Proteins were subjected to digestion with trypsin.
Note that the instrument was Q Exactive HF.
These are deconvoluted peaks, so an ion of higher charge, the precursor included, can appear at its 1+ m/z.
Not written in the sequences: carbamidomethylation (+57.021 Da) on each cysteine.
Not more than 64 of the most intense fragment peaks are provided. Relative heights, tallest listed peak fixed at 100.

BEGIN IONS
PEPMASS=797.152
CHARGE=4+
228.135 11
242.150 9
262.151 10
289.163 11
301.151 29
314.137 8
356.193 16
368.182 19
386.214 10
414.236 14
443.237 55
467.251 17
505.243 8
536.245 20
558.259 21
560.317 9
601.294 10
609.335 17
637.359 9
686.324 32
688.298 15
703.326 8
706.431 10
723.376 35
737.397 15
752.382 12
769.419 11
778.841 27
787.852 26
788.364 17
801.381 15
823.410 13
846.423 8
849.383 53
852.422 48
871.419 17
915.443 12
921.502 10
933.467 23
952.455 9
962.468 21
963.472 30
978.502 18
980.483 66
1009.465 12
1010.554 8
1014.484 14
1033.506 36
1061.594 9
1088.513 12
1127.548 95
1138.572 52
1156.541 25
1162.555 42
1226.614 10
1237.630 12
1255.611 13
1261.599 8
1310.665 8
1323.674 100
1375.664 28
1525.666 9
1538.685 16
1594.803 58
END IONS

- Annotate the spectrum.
  289.163 = y3, 301.151 = b3, 314.137 = int PDT, 356.193 = int LQN, 386.214 = y4, 414.236 = b4, 443.237 = y5, 505.243 = int YNIN, 558.259 = y6, 637.359 = b6-H2O, 686.324 = y7, 688.298 = int PDTPYN, 752.382 = b7-NH3, 769.419 = b7, 849.383 = y8, 962.468 = y9, 1010.554 = b9, 1033.506 = y10, 1088.513 = y20^2, 1162.555 = y11, 1261.599 = y12, 1323.674 = b12, 1375.664 = y13

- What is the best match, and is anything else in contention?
  1. NSVILQNLQPDTPYNINVEAIYQDGPGGR (prob. 99%)

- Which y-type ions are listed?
  y3, y4, y5, y6, y7, y8, y9, y10, y11, y12, y13 and y20.